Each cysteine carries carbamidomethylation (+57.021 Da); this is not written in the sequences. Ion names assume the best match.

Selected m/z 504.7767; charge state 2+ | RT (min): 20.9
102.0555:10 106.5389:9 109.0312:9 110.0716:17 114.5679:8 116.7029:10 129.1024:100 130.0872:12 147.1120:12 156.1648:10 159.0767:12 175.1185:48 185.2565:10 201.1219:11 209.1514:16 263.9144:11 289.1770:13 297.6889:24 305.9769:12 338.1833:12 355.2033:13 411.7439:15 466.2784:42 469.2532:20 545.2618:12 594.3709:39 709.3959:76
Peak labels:
  175.12 y1
  338.18 y2
  466.28 y3
  594.37 y4
  297.69 y4^2
  709.40 y5
  355.20 y5^2
  411.74 y6^2
  469.25 y7^2
  289.18 y4-17^2
  159.08 a2
Assignment: ADIDKKYR [99%]
Modified residues: none
Formula: C44H73N13O14
Calculated mass: 1007.5400 Da
Share of listed intensity explained: 54%
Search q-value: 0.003
Protein match: Lysosome-associated membrane glycoprotein 1 (LAMP1, P11279)
Residues: 147-154
Measured neutral mass: 1007.539 Da

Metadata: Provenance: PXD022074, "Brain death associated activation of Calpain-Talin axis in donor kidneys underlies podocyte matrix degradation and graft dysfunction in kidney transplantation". The sample originates from Homo sapiens. Conditions of this sample: run type: fraction series; material: kidney cortex biopsy, pooled; fraction: gel slice 07. Peptides were generated by digestion with trypsin. Spectra were acquired on Q Exactive HF.